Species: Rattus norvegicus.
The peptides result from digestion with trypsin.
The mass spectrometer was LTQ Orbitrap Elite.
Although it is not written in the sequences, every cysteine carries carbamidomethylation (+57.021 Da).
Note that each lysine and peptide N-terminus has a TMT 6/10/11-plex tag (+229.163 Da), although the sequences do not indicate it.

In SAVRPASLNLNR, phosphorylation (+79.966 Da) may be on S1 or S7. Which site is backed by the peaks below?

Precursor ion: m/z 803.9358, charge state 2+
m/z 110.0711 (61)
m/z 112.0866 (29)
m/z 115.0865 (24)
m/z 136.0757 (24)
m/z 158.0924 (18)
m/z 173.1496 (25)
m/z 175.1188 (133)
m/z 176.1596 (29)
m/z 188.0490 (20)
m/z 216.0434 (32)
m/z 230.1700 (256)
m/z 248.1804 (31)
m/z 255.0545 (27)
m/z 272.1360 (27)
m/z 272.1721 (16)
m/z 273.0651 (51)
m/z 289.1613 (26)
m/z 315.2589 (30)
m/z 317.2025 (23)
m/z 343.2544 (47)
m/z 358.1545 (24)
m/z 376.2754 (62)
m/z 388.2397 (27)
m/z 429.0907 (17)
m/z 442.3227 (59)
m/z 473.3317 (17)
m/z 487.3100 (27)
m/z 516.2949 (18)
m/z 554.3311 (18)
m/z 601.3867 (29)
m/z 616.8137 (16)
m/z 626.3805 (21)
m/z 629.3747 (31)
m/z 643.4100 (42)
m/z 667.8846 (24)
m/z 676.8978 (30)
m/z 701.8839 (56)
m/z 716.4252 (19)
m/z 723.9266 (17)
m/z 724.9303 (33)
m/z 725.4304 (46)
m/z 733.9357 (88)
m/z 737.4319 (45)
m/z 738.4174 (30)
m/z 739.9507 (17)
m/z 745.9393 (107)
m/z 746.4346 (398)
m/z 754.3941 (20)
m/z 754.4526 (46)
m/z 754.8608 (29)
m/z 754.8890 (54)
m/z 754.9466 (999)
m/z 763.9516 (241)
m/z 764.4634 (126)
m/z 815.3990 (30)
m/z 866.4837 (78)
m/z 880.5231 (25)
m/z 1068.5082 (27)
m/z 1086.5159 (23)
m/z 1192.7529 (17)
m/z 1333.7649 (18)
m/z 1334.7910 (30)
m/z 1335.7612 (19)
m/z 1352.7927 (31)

Ion evidence (b2 at 388.2397, b3 at 487.3100 and b4 at 643.4100) fits S7, not S1. The site turns out to be S7: SAVRPAS[Phospho]LNLNR.

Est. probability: 99%
Peak labels:
imm(R-NH3)	112.09
y1-NH3	158.09
y1	175.12
intact tag	230.17
y2-NH3	272.14
y2	289.16
b1	317.20
b2	388.24
b3	487.31
y4	516.29
b9-H3PO4++	554.33
b4-NH3	626.38
y5	629.37
b4	643.41
b11-H3PO4++	667.88
prec-H3PO4++	754.95
y8-H3PO4	866.48
b7-H3PO4	880.52
b11-H3PO4	1334.79